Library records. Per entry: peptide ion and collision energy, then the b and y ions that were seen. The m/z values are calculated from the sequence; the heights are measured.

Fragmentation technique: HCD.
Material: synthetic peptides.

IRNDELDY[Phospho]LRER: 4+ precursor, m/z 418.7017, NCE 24
628.305   2800 <b5>
587.269   400 <y8(2+)>
522.747   7598 <y7(2+)>
520.239   1899 <y11(3+)>
499.262   1899 <b4>
466.205   10000 <y6(2+)>
408.692   1801 <y5(2+)>
384.235   500 <b3>
348.834   700 <y7(3+)>
314.656   900 <b5(2+)>
311.139   100 <y6(3+)>
304.162   100 <y2>
287.177   300 <y4(2+)>
270.192   300 <b2>
250.135   800 <b4(2+)>
230.635   100 <y3(2+)>
175.119   300 <y1>

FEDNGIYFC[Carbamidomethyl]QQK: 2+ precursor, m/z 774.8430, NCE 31
1401.610   200 <y11>
1272.568   2300 <y10>
1157.541   1100 <y9>
1043.498   2200 <y8>
986.476   1500 <y7>
873.392   10000 <y6>
710.329   4500 <y5>
676.294   300 <b6>
563.261   3501 <y4>
506.188   200 <b4>
403.230   800 <y3>
392.145   1300 <b3>
277.118   3301 <b2>
275.171   800 <y2>
147.113   600 <y1>

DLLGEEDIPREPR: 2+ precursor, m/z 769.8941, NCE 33
1267.616   3000 <b11>
1197.586   300 <y10>
1138.574   400 <b10>
1011.522   200 <y8>
885.420   100 <b8>
882.479   100 <y7>
772.336   600 <b7>
767.452   1300 <y6>
712.381   4299 <y12(2+)>
657.309   300 <b6>
655.839   800 <y11(2+)>
654.368   900 <y5>
599.297   500 <y10(2+)>
528.266   200 <b5>
506.265   800 <y8(2+)>
441.743   600 <y7(2+)>
401.214   300 <y3>
399.224   300 <b4>
384.230   5601 <y6(2+)>
342.202   500 <b3>
272.172   10000 <y2>
229.118   1600 <b2>
175.119   1000 <y1>

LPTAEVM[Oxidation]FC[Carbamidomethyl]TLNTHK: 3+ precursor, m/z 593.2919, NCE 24
1167.529   571 <y9>
1020.493   1715 <y8>
905.444   857 <b8>
873.425   2001 <y7>
832.892   7143 <y14(2+)>
784.366   10000 <y13(2+)>
758.375   2001 <b7>
733.842   2571 <y12(2+)>
713.394   3714 <y6>
698.323   1429 <y11(2+)>
633.802   1429 <y10(2+)>
612.346   1715 <y5>
611.340   1715 <b6>
584.268   571 <y9(2+)>
512.271   571 <b5>
510.750   1143 <y8(2+)>
499.262   1715 <y4>
437.216   1143 <y7(2+)>
357.201   571 <y6(2+)>
312.192   571 <b3>
284.172   571 <y2>
211.144   2857 <b2>
147.113   1429 <y1>

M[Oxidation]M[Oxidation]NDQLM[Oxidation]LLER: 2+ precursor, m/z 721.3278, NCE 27
1294.613   700 <y10>
1267.537   200 <b10>
1147.578   10000 <y9>
1138.494   700 <b9>
1033.535   5298 <y8>
1025.410   700 <b8>
918.508   5098 <y7>
912.326   800 <b7>
790.449   7002 <y6>
765.291   1700 <b6>
677.365   9102 <y5>
652.207   1899 <b5>
647.810   1899 <y10(2+)>
574.292   300 <y9(2+)>
530.330   8599 <y4>
524.148   3401 <b4>
417.246   8101 <y3>
409.121   1700 <b3>
304.162   8101 <y2>
295.078   8301 <b2>
175.119   5000 <y1>

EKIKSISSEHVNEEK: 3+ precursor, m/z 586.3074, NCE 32
1258.591   1915 <y11>
1171.559   638 <y10>
1058.475   2979 <y9>
1002.547   1064 <b9>
971.443   1383 <y8>
884.411   745 <y7>
873.504   425 <b8>
805.905   1702 <b14(2+)>
755.368   3298 <y6>
750.389   7554 <y13(2+)>
741.383   5215 <b13(2+)>
693.847   10000 <y12(2+)>
676.862   2021 <b12(2+)>
629.799   7129 <y11(2+)>
619.841   532 <b11(2+)>
618.309   4893 <y5>
570.306   2554 <b10(2+)>
529.741   3831 <y9(2+)>
519.241   4148 <y4>
486.225   1277 <y8(2+)>
442.709   1170 <y7(2+)>
405.198   638 <y3>
378.188   4680 <y6(2+)>
371.229   4363 <b3>
276.155   5747 <y2>
258.145   5850 <b2>
147.113   4468 <y1>

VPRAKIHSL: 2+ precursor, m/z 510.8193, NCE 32
921.563   200 <y8>
802.505   900 <b7>
668.409   100 <y6>
665.446   1300 <b6>
552.362   800 <b5>
469.277   200 <y4>
461.285   800 <y8(2+)>
445.272   3201 <b8(2+)>
401.756   10000 <b7(2+)>
356.193   1200 <y3>
353.230   200 <b3>
219.134   1000 <y2>
132.102   300 <y1>
110.071   900 <immonium H>

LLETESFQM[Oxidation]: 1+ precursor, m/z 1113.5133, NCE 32
948.467   769 <b8>
820.409   1025 <b7>
758.303   897 <y6>
673.340   2179 <b6>
657.255   641 <y5>
586.308   1282 <b5>
528.212   2563 <y4>
457.266   2051 <b4>
441.180   5127 <y3>
356.218   2820 <b3>
294.112   10000 <y2>
227.175   5771 <b2>
166.053   2563 <y1>

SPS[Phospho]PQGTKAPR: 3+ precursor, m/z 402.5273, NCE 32
757.432   2500 <y7>
629.373   10000 <y6>
572.352   1500 <y5>
471.304   3401 <y4>
427.746   8101 <y8(2+)>
379.219   1801 <y7(2+)>
343.209   5898 <y3>
272.172   5098 <y2>
185.092   3999 <b2>
175.119   3201 <y1>

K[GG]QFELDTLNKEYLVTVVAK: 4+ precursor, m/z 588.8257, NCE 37
1089.557   700 <b8>
1021.593   1200 <y9>
976.473   1200 <b7>
892.550   1200 <y8>
875.426   1100 <b6>
868.946   400 <b13(2+)>
812.404   1300 <b12(2+)>
796.948   900 <y14(2+)>
760.399   1400 <b5>
739.435   600 <y13(2+)>
730.873   2300 <b11(2+)>
729.487   1700 <y7>
647.315   4700 <b4>
632.369   500 <y11(2+)>
616.403   5698 <y6>
518.272   3101 <b3>
517.334   10000 <y5>
416.287   3201 <y4>
371.204   2900 <b2>
317.218   5601 <y3>
218.150   6602 <y2>
147.113   4299 <y1>

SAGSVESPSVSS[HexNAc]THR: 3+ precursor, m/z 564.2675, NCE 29
1160.554   1200 <y9>
1073.522   2600 <y8>
976.469   400 <y7>
901.426   200 <b10>
802.358   200 <b9>
790.369   1600 <y5>
766.863   1700 <y13(2+)>
738.352   200 <y12(2+)>
703.337   200 <y4>
694.836   400 <y11(2+)>
645.302   1300 <y10(2+)>
618.273   900 <b7>
580.781   1100 <y9(2+)>
537.265   1801 <y8(2+)>
531.241   1100 <b6>
413.226   700 <y3>
402.198   1600 <b5>
312.178   500 <y2>
303.130   3101 <b4>
216.098   3501 <b3>
175.119   1700 <y1>
159.076   10000 <b2>